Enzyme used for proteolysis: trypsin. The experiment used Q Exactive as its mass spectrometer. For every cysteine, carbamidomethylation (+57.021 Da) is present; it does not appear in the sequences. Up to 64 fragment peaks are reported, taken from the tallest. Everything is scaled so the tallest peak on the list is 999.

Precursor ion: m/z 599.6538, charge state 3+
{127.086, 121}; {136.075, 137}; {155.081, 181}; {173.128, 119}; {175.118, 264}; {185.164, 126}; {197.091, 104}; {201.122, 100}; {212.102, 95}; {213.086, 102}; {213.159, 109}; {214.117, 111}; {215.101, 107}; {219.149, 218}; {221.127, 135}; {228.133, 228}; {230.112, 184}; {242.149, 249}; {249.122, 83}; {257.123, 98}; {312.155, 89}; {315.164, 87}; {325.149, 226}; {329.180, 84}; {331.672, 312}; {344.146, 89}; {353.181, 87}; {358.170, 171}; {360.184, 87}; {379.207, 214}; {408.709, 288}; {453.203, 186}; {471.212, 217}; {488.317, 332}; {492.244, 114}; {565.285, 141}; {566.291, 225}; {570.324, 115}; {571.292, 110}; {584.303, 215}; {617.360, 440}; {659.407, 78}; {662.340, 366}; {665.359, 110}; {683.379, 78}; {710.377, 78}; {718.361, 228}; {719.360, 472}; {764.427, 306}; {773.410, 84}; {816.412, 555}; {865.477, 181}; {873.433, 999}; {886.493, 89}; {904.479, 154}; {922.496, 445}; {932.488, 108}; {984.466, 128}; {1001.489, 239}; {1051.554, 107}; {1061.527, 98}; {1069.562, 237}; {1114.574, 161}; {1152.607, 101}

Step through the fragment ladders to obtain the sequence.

The uncharged mass of the precursor at m/z 599.6538 (3+) is 1795.940 Da.

y ions in order from the C-terminus, measured from water plus a proton (19.018):
y1 175.118: +156.100 = R
y3 379.207: +204.089 = a gap that could be F + G
y4 565.285: +186.078 = W
y5 662.340: +97.055 = P
y6 719.360: +57.020 = G
y7 816.412: +97.052 = P
y8 873.433: +57.021 = G
y9 1001.489: +128.056 = Q
y10 1114.574: +113.085 = L/I
Beyond the last y ion, up to the whole peptide (MH+): 682.37 = unidentified residues

b series | from N-terminus | start H+ (1.007):
b2 215.101: +214.094 = a gap that could be D + V
b4 471.212: +256.111 = perhaps Q + Q
b5 584.303: +113.091 = L/I

The complement of y 1114.574 lies 99.08 from b 584.303: V

Result: [214.094 Da][256.111 Da]LVLQGPGPW[204.089 Da]R, incomplete where a mass is shown. I and L are not distinguished.

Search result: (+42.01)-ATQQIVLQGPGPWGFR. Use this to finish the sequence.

The gap of 214.094 is (+42.01)-AT, calculated 214.095.
The gap of 256.111 is QQ, calculated 256.117.
The gap of 204.089 is GF, calculated 204.090.
Total: 1795.937 Da calculated, 1795.940 Da from the precursor.

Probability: 99%
Interpreted peaks:
* 127.086 = internal GP-CO
* 155.081 = internal GP
* 175.118 = y1
* 185.164 = internal IV-CO
* 197.091 = b2-H2O
* 212.102 = internal GPG
* 213.159 = internal IV
* 215.101 = b2
* 230.112 = internal TQ
* 242.149 = internal QI
* 257.123 = internal QQ
* 315.164 = a3
* 325.149 = b3-H2O
* 331.672 = y5++
* 358.170 = internal TQQ
* 360.184 = y6++
* 379.207 = y3
* 408.709 = y7++
* 453.203 = b4-H2O
* 471.212 = b4
* 565.285 = y4
* 566.291 = b5-H2O
* 584.303 = b5
* 662.340 = y5
* 665.359 = b6-H2O
* 719.360 = y6
* 816.412 = y7
* 873.433 = y8
* 984.466 = y9-NH3
* 1001.489 = y9
* 1114.574 = y10